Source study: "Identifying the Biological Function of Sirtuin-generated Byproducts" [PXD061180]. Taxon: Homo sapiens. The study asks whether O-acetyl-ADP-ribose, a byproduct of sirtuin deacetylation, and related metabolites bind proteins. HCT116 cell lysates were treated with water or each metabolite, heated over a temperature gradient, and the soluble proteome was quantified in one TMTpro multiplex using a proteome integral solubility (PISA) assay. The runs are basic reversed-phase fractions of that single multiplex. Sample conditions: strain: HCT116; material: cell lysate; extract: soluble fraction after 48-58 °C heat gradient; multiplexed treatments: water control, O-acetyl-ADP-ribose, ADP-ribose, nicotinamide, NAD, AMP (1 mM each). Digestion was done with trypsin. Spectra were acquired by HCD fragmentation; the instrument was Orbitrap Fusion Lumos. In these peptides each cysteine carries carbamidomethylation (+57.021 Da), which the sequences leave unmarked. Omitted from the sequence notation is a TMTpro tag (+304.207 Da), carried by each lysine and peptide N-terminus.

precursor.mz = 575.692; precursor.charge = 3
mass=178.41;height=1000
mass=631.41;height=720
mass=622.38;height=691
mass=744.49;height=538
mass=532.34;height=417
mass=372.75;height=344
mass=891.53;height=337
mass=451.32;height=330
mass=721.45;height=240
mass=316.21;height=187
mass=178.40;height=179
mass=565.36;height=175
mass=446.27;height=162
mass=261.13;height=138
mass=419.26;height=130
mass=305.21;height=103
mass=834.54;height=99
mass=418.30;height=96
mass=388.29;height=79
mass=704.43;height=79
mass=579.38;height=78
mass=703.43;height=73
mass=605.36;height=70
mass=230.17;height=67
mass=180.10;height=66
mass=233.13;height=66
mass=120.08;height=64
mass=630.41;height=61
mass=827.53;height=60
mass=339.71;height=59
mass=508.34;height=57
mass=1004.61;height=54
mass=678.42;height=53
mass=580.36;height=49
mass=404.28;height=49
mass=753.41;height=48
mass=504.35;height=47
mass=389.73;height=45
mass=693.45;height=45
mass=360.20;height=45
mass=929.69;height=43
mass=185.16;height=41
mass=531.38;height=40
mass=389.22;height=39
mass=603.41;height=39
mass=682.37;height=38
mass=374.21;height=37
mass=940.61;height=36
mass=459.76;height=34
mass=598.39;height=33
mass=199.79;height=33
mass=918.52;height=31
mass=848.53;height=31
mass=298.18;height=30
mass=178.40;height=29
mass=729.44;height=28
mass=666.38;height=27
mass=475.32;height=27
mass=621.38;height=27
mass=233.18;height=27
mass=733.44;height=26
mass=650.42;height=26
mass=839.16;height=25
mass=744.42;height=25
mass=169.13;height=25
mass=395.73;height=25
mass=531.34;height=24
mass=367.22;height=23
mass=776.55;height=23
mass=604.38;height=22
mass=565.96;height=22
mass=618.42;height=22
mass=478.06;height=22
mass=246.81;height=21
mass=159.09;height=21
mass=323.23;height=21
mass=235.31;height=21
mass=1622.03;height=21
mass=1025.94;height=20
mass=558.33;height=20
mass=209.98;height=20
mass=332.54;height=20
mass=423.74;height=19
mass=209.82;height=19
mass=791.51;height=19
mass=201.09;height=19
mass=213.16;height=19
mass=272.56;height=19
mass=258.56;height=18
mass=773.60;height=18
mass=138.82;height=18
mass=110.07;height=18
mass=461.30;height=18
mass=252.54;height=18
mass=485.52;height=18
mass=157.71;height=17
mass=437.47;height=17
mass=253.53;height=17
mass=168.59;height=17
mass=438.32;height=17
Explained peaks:
185.16: int(IV-CO)
213.16: int(IV)
233.13: int(IM[+15.9949]-CO)
261.13: int(IM[+15.9949])
305.21: cleaved tag
360.20: int(VIM[+15.9949])
374.21: int(IM[+15.9949]L)
419.26: b1
451.32: y1
504.35: a2
532.34: b2
565.36: y2
603.41: a3
604.38: y3-H2O
605.36: y3-NH3
622.38: y3
631.41: b3
704.43: y4-NH3
721.45: y4
744.49: b4
827.53: b5-CH4SO
834.54: y5
891.53: b5
940.61: b6-CH4SO
1004.61: b6
Best hit: NIVIM[+15.9949]LVGNK
Certainty: 99%
Formula: C65[13C]14H139N15[15N]4O20S | Calculated mass: 1724.0516 Da | Intensity explained: 52% | Neutral mass: 1724.054 Da